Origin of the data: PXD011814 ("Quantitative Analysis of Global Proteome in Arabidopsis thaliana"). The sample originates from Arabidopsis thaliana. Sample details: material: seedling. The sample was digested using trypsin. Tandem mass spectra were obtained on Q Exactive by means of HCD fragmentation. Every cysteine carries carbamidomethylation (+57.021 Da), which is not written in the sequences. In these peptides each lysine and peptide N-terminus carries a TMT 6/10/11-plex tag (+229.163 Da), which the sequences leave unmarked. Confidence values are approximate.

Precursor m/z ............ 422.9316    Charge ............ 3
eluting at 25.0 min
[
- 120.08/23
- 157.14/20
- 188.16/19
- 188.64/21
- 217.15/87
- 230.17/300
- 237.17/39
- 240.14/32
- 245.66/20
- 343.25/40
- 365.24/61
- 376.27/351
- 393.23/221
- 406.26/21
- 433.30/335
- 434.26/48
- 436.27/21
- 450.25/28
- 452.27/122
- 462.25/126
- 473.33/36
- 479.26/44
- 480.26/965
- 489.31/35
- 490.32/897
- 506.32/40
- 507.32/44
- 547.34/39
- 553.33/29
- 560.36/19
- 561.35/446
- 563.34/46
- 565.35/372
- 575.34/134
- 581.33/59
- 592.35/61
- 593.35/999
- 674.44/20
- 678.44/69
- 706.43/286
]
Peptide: YSLLAGGK
Confidence: very strong
PTMs: only the fixed ones | Formula: C53[13C]8H101N11[15N]2O15 | Calculated mass: 1265.7749 Da | Intensity explained: 89% | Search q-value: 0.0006
Peak identities:
376.27	y1
188.64	y1++
433.30	y2
217.15	y2++
490.32	y3
245.66	y3++
561.35	y4
674.44	y5
393.23	b1
480.26	b2
593.35	b3
706.43	b4
462.25	b2-H2O
575.34	b3-H2O
365.24	a1
452.27	a2
565.35	a3
678.44	a4
230.17	cleaved tag